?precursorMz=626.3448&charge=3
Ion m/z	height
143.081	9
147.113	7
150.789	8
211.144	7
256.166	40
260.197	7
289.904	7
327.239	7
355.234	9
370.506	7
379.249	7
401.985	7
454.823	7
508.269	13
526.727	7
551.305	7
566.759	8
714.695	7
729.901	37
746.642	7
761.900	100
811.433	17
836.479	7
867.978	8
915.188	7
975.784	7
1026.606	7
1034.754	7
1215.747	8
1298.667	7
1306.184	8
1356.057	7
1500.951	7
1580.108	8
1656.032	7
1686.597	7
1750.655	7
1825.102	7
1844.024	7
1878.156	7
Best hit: AALVPYRDQIM(ox)ETLLK
How sure: 90%
Monoisotopic mass: 1876.0128 Da; Error: -0.1 ppm; Explained intensity: 52%; Cleavages seen: 5 of 15; From protein: Importin N-terminal domain-containing protein (CHLRE_01g034000v5, A0A2K3E702); Residues the ladder does not order: P5-L14
Fragment assignments: 143.081 is b2, 147.113 is y1, 256.166 is b3, 260.197 is y2, 327.239 is a4, 355.234 is b4, 729.901 is y12-CH4SO++, 761.900 is y12++, 811.433 is y13++, 867.978 is y14++

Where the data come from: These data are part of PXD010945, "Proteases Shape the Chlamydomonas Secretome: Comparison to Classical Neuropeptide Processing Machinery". Organism of origin: Chlamydomonas reinhardtii. Experimental condition: material: soluble secretome of mating gametes; extract: SDS-PAGE gel slice, tryptic digest. Digest: trypsin. Instrument | Orbitrap Fusion.